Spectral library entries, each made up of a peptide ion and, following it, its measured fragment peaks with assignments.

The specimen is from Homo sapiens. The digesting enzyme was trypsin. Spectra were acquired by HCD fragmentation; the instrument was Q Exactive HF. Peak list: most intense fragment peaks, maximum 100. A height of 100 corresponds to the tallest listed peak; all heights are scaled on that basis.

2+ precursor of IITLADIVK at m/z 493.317
120.08   16.4
129.10   3.7 (y1-H2O)
130.09   5.4 (y1-NH3)
133.06   9.9
136.08   5.4
143.12   2.3
145.94   2.1
147.11   8.7 (y1)
150.83   2.6
157.29   2.2
163.11   5.8
175.12   2.5
185.17   4.4 (int(IV-CO))
187.14   12.7 (int(IT-CO))
197.13   2.3 (int(IT-H2O))
199.17   1.9
199.18   100.0 (a2)
199.19   3.5
201.12   2.1
212.76   1.8
213.16   2.5 (int(IV))
215.14   19.2 (int(IT))
221.10   4.3
227.18   19.5 (b2)
233.02   2.0
239.11   46.3
243.13   3.2
246.18   10.9 (y2)
255.10   2.3
255.16   2.4
286.18   4.3 (int(TLA))
300.15   14.4 (int(LAD))
310.21   2.9 (b3-H2O)
327.13   2.1
328.22   4.1 (b3)
344.92   2.2
359.27   8.9 (y3)
383.19   4.7
401.20   29.4 (int(TLAD))
413.18   2.2
413.24   3.8 (int(LADI))
418.90   1.8
427.77   3.0 (y8-H2O^2)
468.28   2.9
474.29   8.6 (y4)
475.25   2.7
486.29   7.0
496.28   10.0
500.27   4.3
514.29   13.9
545.33   16.4 (y5)
585.36   2.1
595.35   4.4
613.36   3.2
655.75   2.2
658.41   9.5 (y6)
667.35   3.1
759.46   67.5 (y7)
764.40   3.8
769.45   3.4
854.54   2.4 (y8-H2O)
872.55   6.7 (y8)
982.17   2.3
Posterior probability: 0.99

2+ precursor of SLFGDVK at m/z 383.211
120.08   31.2 (F immonium)
124.75   1.9
128.11   2.7
128.76   1.6
129.10   15.5 (y1-H2O)
130.09   10.1 (y1-NH3)
133.09   3.0
136.08   27.0
140.14   3.7
141.81   1.6
143.12   2.9
147.11   22.5 (y1)
149.07   3.0
156.08   2.3
158.09   1.7
165.09   1.8
169.13   1.6
173.13   100.0 (a2)
174.87   1.5
175.12   6.2
175.89   1.3
177.07   1.8
183.08   1.8
185.16   6.4
187.11   3.9
187.14   2.3
195.09   1.6
195.10   1.7
199.18   2.4
201.12   10.8 (b2)
203.72   1.5
205.10   2.3 (int(FG))
207.91   1.6
217.04   3.7
221.09   2.1
224.14   1.6
225.10   6.9
228.17   2.2 (y2-H2O)
233.16   2.4 (int(LF-CO))
235.14   9.3
238.46   1.7
239.09   2.0
239.11   9.3
240.32   1.6
241.10   1.9
242.15   2.3
244.17   1.6
246.18   31.3 (y2)
261.16   2.6 (int(LF))
267.05   6.0
269.09   1.8
271.18   3.1
275.09   2.1
285.06   4.5
301.11   2.5
319.08   2.1
319.12   2.6
320.12   29.1 (int(FGD))
325.27   1.8
329.10   2.8
337.13   2.4
338.10   2.3
338.12   2.4
339.10   2.9
347.07   2.3
347.11   2.1
348.11   1.9
348.14   2.1
360.39   1.9
361.21   2.5 (y3)
365.09   1.8
365.12   4.2
366.12   2.8
372.19   2.1
388.16   3.4
389.25   3.5
391.20   9.6
393.25   2.2
403.03   2.0
418.23   11.3 (y4)
419.19   3.4 (int(FGDV))
502.33   13.5
506.33   2.5
511.29   2.8
512.31   1.7
559.74   1.7
565.30   30.9 (y5)
565.35   2.7
601.40   3.2
617.37   4.4
666.38   2.8
Posterior probability: 0.98

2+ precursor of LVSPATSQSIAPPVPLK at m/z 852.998
136.08   28.0
147.11   27.4 (y1)
155.47   14.0
159.09   21.7
185.17   37.8 (a2)
211.14   15.9
213.16   20.7 (b2)
232.31   13.7
250.84   14.0
270.15   21.9 (int(PAT))
288.13   16.6
316.13   50.0
339.17   18.8
357.18   17.0 (int(SPAT))
357.25   83.1 (y3)
378.07   14.3
400.49   14.0
471.67   15.3
476.28   14.9
515.38   13.7
579.27   24.4
644.02   13.4
650.42   100.0 (y6)
678.48   14.6
721.46   32.7 (y7)
730.35   15.4
760.36   37.8
806.40   26.0
921.58   28.2 (y9)
934.46   52.9
996.85   18.7
1047.55   29.3
1136.67   31.2 (y11)
1160.63   37.5
1237.71   18.2 (y12)
1314.61   15.8
1406.82   17.3
1462.26   17.9
Posterior probability: 0.99

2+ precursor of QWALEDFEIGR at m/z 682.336
120.08   52.3 (F immonium)
126.48   3.6
129.70   4.1
130.07   21.4
130.09   5.1
136.08   8.7
156.08   6.1
157.13   8.3
159.09   11.5 (W immonium)
162.27   4.4
163.11   6.5
166.09   7.2
175.12   8.3 (y1)
183.11   5.8
185.13   8.0
188.07   4.7
199.18   6.2
201.12   5.9
205.10   5.0
208.67   4.2
215.11   5.0 (y2-NH3)
215.14   8.1
216.43   4.5
224.10   4.5
232.14   8.9 (y2)
239.10   20.6
243.13   5.3
253.12   5.0
259.09   10.1
261.12   4.8
262.12   5.3
269.14   25.0
270.12   22.8
277.12   8.3
279.05   7.8
287.15   12.7 (a2)
290.12   4.2
297.13   15.2 (b2-H2O)
298.12   16.2 (b2-NH3)
315.14   7.5 (b2)
341.16   7.7
345.22   17.3 (y3)
346.14   4.8
358.16   5.9 (int(LED))
368.17   8.3 (b3-H2O)
369.16   11.2 (b3-NH3)
386.18   6.5 (b3)
392.14   5.4 (int(EDF))
443.20   16.3
461.57   4.3
474.27   5.7 (y4)
481.13   64.2
481.18   11.1
481.21   5.7
483.13   33.0
498.14   11.4
499.14   38.7
500.13   100.0
595.28   6.1
621.34   26.5 (y5)
621.39   6.1
622.34   30.3
666.23   6.2
673.83   10.2 (precursor-NH3^2)
674.33   18.6
684.24   10.7
712.88   8.3
720.30   4.2
736.36   22.8 (y6)
737.37   25.0
792.65   4.1
838.38   4.9
848.40   9.0
865.41   24.3 (y7)
866.41   29.8
978.49   14.2 (y8)
979.49   40.9
1049.52   20.1 (y9)
1050.53   51.5
1224.09   4.4
Posterior probability: 0.99

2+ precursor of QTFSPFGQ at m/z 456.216
120.08   92.9 (F immonium)
120.09   5.3
129.07   6.9 (y1-H2O)
129.10   7.2
130.05   66.7 (y1-NH3)
133.09   3.3
135.08   6.2
136.08   2.9
140.07   5.2
140.14   10.8
141.07   2.8
143.12   4.6
147.08   51.2 (y1)
157.10   4.2
163.11   35.3
167.08   3.4
169.06   6.2
170.04   45.5
173.13   11.3
175.12   4.7
184.11   3.8
185.09   11.2
186.09   9.6 (y2-H2O)
187.07   54.7 (y2-NH3)
194.09   3.0
195.09   3.5
195.10   3.5
199.18   4.5
201.12   7.0
204.10   47.3 (y2)
205.10   3.1
207.11   6.6
211.06   6.2
212.10   10.9 (b2-H2O)
213.09   6.1 (b2-NH3)
215.09   29.2
217.10   4.1
217.13   16.4
221.10   3.9
226.03   3.1
226.12   5.3
227.04   12.7
227.18   5.6
229.07   20.8
230.11   10.3 (b2)
233.10   36.1
235.11   4.1
239.11   32.0
243.05   2.9
244.04   3.1
245.05   33.7
245.13   11.8
247.05   3.7
249.13   2.8
255.07   3.1
257.05   4.1
265.08   5.2
265.10   3.6
267.03   4.9
267.14   4.1
283.09   21.3
283.12   29.3
284.03   4.2
285.04   53.4
285.06   14.2
285.12   2.7
289.12   5.1
300.14   4.5
301.10   10.7
301.12   33.7
303.05   6.3
303.08   6.0
314.15   9.8 (int(FSP-H2O))
332.16   7.1 (int(FSP))
341.16   4.2
359.17   5.8 (b3-H2O)
375.13   7.0
375.18   3.1
377.18   7.5 (b3)
379.12   3.2
393.19   2.9
393.22   9.4
401.19   12.5
410.19   3.9
419.20   29.4
428.19   9.5
429.18   8.0
437.18   5.5
437.21   100.0
438.13   11.3
446.20   17.8 (b4-H2O)
447.18   4.8 (b4-NH3)
448.22   5.5 (y4)
461.21   3.0
464.21   11.1 (b4)
522.20   4.1
543.26   4.6 (b5-H2O)
561.27   5.3 (b5)
748.37   17.7
770.69   3.6
Posterior probability: 0.99